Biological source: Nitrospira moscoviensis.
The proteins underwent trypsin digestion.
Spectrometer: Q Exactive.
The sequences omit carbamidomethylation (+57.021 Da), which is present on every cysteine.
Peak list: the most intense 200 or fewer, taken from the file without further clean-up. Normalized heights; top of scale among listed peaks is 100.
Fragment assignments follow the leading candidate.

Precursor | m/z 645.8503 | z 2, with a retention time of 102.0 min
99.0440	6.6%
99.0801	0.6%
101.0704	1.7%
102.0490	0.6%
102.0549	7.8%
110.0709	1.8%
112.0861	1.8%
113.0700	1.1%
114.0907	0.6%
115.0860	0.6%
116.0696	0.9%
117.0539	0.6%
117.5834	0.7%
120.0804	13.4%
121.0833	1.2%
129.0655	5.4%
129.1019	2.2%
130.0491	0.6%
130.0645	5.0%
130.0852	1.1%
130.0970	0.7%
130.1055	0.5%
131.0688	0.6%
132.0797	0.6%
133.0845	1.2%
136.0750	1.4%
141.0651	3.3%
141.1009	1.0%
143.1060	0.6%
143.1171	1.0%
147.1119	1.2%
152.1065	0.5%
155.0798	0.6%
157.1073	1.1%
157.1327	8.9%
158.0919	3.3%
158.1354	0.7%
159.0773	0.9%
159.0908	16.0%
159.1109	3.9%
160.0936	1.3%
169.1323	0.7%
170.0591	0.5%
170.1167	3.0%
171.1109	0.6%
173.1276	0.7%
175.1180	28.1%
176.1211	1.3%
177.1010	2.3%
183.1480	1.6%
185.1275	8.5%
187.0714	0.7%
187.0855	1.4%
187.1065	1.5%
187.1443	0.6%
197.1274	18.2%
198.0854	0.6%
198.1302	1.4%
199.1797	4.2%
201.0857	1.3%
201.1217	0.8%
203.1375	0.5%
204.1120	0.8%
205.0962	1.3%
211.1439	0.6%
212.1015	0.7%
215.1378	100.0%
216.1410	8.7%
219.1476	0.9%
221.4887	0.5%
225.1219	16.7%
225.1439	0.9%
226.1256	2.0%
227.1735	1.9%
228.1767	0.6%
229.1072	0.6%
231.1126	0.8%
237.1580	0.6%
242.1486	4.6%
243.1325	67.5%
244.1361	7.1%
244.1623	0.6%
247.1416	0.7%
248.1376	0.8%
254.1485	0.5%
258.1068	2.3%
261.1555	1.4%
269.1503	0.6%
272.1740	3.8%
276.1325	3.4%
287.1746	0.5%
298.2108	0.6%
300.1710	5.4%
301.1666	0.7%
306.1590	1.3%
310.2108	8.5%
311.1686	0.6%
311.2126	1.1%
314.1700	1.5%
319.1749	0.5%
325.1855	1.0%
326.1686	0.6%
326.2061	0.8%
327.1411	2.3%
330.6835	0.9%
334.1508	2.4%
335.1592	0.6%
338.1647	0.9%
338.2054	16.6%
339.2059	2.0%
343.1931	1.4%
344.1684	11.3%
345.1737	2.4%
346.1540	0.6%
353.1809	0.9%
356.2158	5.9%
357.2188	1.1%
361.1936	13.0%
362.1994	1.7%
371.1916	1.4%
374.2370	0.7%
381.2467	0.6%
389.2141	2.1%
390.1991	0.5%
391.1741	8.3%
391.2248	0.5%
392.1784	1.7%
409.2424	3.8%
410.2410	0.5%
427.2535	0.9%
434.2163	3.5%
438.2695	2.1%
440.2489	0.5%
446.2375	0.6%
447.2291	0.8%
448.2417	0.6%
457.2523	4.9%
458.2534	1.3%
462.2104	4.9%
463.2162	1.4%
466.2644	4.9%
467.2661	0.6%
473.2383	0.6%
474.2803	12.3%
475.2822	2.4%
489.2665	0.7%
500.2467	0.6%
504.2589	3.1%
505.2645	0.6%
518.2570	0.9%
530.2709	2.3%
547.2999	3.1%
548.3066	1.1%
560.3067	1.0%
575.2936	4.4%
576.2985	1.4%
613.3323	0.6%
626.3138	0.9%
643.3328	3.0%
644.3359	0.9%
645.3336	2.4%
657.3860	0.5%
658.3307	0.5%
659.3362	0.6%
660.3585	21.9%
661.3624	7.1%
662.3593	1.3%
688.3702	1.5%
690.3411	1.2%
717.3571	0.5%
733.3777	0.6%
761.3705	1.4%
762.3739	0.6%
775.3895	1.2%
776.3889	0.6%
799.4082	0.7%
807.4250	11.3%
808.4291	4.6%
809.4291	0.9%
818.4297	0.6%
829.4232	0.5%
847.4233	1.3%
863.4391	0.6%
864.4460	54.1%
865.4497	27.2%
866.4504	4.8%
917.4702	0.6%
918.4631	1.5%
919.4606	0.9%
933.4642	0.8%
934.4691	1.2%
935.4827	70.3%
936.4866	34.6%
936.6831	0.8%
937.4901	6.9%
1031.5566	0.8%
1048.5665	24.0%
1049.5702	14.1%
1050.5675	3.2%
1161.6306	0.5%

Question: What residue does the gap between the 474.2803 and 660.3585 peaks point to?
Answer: Spacing 186.0782 -> tryptophan (W), residue mass 186.0793.

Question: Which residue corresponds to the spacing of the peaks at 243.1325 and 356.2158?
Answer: Difference 113.0833, in line with leucine or isoleucine (L/I) (residue mass 113.0841).

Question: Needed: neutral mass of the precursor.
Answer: 1289.686 Da, i.e. (m/z − 1.00728) × 2.

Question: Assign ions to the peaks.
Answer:
* 175.12 = y1+ +R
* 361.19 = y2+ +W
* 474.28 = y3+ +L
* 660.36 = y4+ +W
* 807.43 = y5+ +F
* 864.45 = y6+ +G
* 935.48 = y7+ +A
* 1048.57 = y8+ +I
* 243.13 = b2+ +EL
* 356.22 = b3+ +I
* 427.25 = b4+ +A
* 157.11 = y1-H2O+
* 158.09 = y1-NH3+
* 344.17 = y2-NH3+
* 457.25 = y3-NH3+
* 643.33 = y4-NH3+
* 847.42 = y6-NH3+
* 918.46 = y7-NH3+
* 225.12 = b2-H2O+
* 338.21 = b3-H2O+
* 409.24 = b4-H2O+
* 466.26 = b5-H2O+
* 613.33 = b6-H2O+
* 799.41 = b7-H2O+
* 102.05 = a1+
* 215.14 = a2+
* 101.07 = internal-AG-CO
* 129.07 = internal-AG
* 157.13 = internal-IA-CO
* 177.10 = internal-GF-CO
* 185.13 = internal-IA
* 199.18 = internal-LI-CO
* 205.10 = internal-GF
* 227.17 = internal-LI
* 242.15 = internal-IAG
* 272.17 = internal-WL-CO
* 276.13 = internal-AGF
* 298.21 = internal-LIA
* 300.17 = internal-WL
* 306.16 = internal-FW-CO
* 334.15 = internal-FW
* 389.21 = internal-IAGF
* 391.17 = internal-GFW
* 462.21 = internal-AGFW
* 504.26 = internal-GFWL
* 112.09 = immonium R-NH3
* 120.08 = immonium F
* 159.09 = immonium W
* 121.08 = immonium F M+1
* 158.14 = internal-IA-CO M+1
* 160.09 = immonium W M+1
* 176.12 = y1+ M+1
* 216.14 = a2+ M+1
* 226.13 = b2-H2O+ M+1
* 228.18 = internal-LI M+1
* 244.14 = b2+ M+1
* 339.21 = b3-H2O+ M+1
* 345.17 = y2-NH3+ M+1
* 357.22 = b3+ M+1
* 362.20 = y2+ M+1
* 392.18 = internal-GFW M+1
* 458.25 = y3-NH3+ M+1
* 463.22 = internal-AGFW M+1
* 467.27 = b5-H2O+ M+1
* 475.28 = y3+ M+1
* 505.26 = internal-GFWL M+1
* 644.34 = y4-NH3+ M+1
* 661.36 = y4+ M+1
* 808.43 = y5+ M+1
* 809.43 = y5+ M+2
* 865.45 = y6+ M+1
* 866.45 = y6+ M+2
* 919.46 = y7-NH3+ M+1
* 936.49 = y7+ M+1
* 937.49 = y7+ M+2
* 1049.57 = y8+ M+1
* 1050.57 = y8+ M+2

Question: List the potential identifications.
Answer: ELIAGFWLWR (99%)

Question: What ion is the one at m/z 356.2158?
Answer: At m/z 356.2158 the ion is b3+, which denotes the first 3 residues (ELI), charge 1+.

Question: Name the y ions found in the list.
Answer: y1, y2, y3, y4, y5, y6, y7 and y8.

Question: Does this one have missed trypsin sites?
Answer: None.